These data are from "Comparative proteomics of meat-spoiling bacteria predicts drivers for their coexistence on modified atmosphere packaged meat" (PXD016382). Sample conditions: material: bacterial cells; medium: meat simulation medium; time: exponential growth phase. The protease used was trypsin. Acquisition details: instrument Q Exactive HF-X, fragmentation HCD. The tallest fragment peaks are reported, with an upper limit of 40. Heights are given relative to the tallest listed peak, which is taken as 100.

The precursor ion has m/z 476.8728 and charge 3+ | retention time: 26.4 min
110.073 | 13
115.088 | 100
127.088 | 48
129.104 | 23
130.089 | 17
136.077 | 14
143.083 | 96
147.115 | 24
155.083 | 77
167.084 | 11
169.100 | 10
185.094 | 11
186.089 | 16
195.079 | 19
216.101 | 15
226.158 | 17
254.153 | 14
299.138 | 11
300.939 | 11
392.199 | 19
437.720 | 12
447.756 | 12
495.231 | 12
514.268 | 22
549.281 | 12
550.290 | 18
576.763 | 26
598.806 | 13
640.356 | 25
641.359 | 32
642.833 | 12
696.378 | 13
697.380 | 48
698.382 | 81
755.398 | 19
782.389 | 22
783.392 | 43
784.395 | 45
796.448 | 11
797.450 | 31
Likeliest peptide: EM[Oxidation]YDFHDKGDR (0.90)
Molecular formula: C60H85N17O22S; Matched intensity: 7%; Stretches of unproven order: E1-M2, F5-R11
Fragment matches: 576.763: y9++, 136.077: Imm-Y, 110.073: Imm-H, 437.720: y7++, 495.231: y8++